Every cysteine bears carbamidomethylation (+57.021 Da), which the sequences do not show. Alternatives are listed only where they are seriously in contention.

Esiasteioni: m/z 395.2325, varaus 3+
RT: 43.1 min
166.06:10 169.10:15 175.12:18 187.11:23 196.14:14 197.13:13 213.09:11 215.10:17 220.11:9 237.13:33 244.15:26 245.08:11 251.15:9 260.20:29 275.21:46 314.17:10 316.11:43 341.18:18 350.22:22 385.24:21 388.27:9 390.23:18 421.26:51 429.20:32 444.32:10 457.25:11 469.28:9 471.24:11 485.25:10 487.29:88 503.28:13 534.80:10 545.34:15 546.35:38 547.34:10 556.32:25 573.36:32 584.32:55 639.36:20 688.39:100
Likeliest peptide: VHIAYIPDKK
Confidence: 0.99
Modified residues: none
Chemical formula: C56H90N14O14
Calculated monoisotopic mass: 1182.6761 Da
Mass error: -0.4 ppm
Explained intensity: 44%
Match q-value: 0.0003
Source protein: GTP cyclohydrolase 1 (folE, O66603)
Residues: 85-94
Species: Aquifex aeolicus
Residues whose order the peaks leave open: V1-H2
Ion assignments:
166.06:10[unknown] 169.10:15[unknown] 175.12:18[unknown] 187.11:23[y3-NH3 2+] 196.14:14[unknown] 197.13:13[unknown] 213.09:11[unknown] 215.10:17[unknown] 220.11:9[unknown] 237.13:33[b2] 244.15:26[y4 2+] 245.08:11[unknown] 251.15:9[unknown] 260.20:29[unknown] 275.21:46[y2] 314.17:10[unknown] 316.11:43[unknown] 341.18:18[int PDK] 350.22:22[b3] 385.24:21[unknown] 388.27:9[unknown] 390.23:18[y3] 421.26:51[b4] 429.20:32[unknown] 444.32:10[unknown] 457.25:11[unknown] 469.28:9[y4-H2O] 471.24:11[unknown] 485.25:10[int HIAY] 487.29:88[y4] 503.28:13[unknown] 534.80:10[unknown] 545.34:15[unknown] 546.35:38[unknown] 547.34:10[unknown] 556.32:25[a5] 573.36:32[unknown] 584.32:55[b5] 639.36:20[unknown] 688.39:100[unknown]

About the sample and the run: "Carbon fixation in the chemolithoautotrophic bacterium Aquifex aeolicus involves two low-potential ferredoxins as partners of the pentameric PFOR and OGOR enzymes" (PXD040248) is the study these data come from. This one is from Aquifex aeolicus. Recorded for this sample: strain: VF5; material: cells; medium: SME mineral medium with H2/CO2 and thiosulfate; time: late exponential phase; extract: soluble fraction. Cleavage enzyme: trypsin. Precursors were fragmented using HCD; instrument: Q Exactive.